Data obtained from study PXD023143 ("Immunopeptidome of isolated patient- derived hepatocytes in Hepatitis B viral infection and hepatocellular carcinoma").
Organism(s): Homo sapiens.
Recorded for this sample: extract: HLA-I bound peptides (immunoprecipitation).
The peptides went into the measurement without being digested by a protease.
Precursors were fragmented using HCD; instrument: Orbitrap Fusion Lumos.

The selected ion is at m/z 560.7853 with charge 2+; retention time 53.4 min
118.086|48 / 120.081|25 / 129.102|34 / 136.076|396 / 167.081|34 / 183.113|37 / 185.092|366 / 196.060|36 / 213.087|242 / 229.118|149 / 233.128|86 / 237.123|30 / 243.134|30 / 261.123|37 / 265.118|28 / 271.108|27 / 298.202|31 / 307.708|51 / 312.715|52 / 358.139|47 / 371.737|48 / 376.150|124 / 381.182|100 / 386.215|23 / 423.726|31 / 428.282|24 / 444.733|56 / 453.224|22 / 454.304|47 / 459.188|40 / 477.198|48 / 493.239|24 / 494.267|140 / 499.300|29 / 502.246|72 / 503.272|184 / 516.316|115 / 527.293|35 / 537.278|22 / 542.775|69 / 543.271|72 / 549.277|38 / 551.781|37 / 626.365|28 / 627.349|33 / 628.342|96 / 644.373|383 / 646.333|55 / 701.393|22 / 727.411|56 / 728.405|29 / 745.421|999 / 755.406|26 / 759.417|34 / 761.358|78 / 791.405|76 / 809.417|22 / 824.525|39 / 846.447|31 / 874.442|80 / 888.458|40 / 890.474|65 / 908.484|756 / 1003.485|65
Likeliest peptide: DPYTQRIEV
Assignment confidence: 0.99
Close rivals: none
Modifications: none
Monoisotopic mass: 1119.5560 Da
Share of listed intensity explained: 83%
Source protein: Phenylalanine-4-hydroxylase (PAH, P00439)
Position in protein: 415-423
Taxon: Homo sapiens
Measured neutral mass: 1119.556 Da
Order taken from the database: none
Explained peaks:
118.086|48 [y1+] / 120.081|25 [?] / 129.102|34 [?] / 136.076|396 [immonium Y] / 167.081|34 [?] / 183.113|37 [?] / 185.092|366 [a2+] / 196.060|36 [?] / 213.087|242 [b2+] / 229.118|149 [y2-H2O+] / 233.128|86 [int. PY-CO] / 237.123|30 [int. YT-CO] / 243.134|30 [int. IE] / 261.123|37 [int. PY] / 265.118|28 [int. YT] / 271.108|27 [?] / 298.202|31 [?] / 307.708|51 [?] / 312.715|52 [?] / 358.139|47 [b3-H2O+] / 371.737|48 [?] / 376.150|124 [b3+] / 381.182|100 [b6++] / 386.215|23 [int. TQR] / 423.726|31 [?] / 428.282|24 [?] / 444.733|56 [?] / 453.224|22 [?] / 454.304|47 [?] / 459.188|40 [b4-H2O+] / 477.198|48 [b4+] / 493.239|24 [b8-H2O++] / 494.267|140 [y8-H2O++] / 499.300|29 [int. TQRI] / 502.246|72 [b8++] / 503.272|184 [y8++] / 516.316|115 [y4+] / 527.293|35 [int. QRIE] / 537.278|22 [?] / 542.775|69 [?] / 543.271|72 [?] / 549.277|38 [int. YTQR] / 551.781|37 [prec-H2O++] / 626.365|28 [y5-H2O+] / 627.349|33 [y5-NH3+] / 628.342|96 [?] / 644.373|383 [y5+] / 646.333|55 [int. PYTQR] / 701.393|22 [?] / 727.411|56 [y6-H2O+] / 728.405|29 [?] / 745.421|999 [y6+] / 755.406|26 [?] / 759.417|34 [int. PYTQRI] / 761.358|78 [b6+] / 791.405|76 [?] / 809.417|22 [?] / 824.525|39 [?] / 846.447|31 [a7+] / 874.442|80 [b7+] / 888.458|40 [?] / 890.474|65 [y7-H2O+] / 908.484|756 [y7+] / 1003.485|65 [b8+]